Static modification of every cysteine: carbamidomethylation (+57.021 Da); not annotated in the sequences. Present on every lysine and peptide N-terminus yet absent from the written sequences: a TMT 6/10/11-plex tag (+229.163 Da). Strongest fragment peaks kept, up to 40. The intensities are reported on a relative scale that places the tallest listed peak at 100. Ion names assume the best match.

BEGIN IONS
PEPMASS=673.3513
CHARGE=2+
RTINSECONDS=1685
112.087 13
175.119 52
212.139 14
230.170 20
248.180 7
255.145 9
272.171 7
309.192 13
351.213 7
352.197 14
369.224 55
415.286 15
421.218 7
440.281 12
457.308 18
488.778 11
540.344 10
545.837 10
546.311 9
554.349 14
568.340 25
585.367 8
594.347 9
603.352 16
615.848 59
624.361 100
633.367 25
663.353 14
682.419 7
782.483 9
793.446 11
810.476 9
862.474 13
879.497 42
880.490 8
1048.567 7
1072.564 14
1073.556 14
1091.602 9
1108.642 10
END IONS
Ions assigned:
y1: 175.119
y2: 272.171
y3: 369.224
b2: 457.308
b3: 585.367
b4: 682.419
b5: 810.476
y2-NH3: 255.145
y3-H2O: 351.213
y3-NH3: 352.197
y6-H3PO4: 663.353
b2-NH3: 440.281
b3-NH3: 568.340
b5-NH3: 793.446
b6-H3PO4: 879.497
b7-H3PO4^2: 488.778
a5: 782.483
p-H3PO4^2: 624.361
immonium R-NH3: 112.087
cleaved tag: 230.170
Interpretation: ARQPQS(ph)PPR (secure)
Formula: C51[13C]4H94N18[15N]O18P; Precursor mass error: +1.0 ppm; Backbone bonds with an ion: 7 of 8; From protein: Pericentrin (PCNT, O95613); Residues: 3237-3245; Observed mass: 1344.688 Da; Order not shown by the fragments: A1-R2

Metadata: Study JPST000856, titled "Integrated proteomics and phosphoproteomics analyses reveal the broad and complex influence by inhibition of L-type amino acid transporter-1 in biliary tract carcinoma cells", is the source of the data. The sample analysed here came from Homo sapiens. Recorded for this sample: strain: KKU-100; material: biliary tract cancer cells; extract: IMAC phosphopeptide enrichment. The enzyme used for digestion was trypsin. The mass spectrometer used for acquisition was Q Exactive.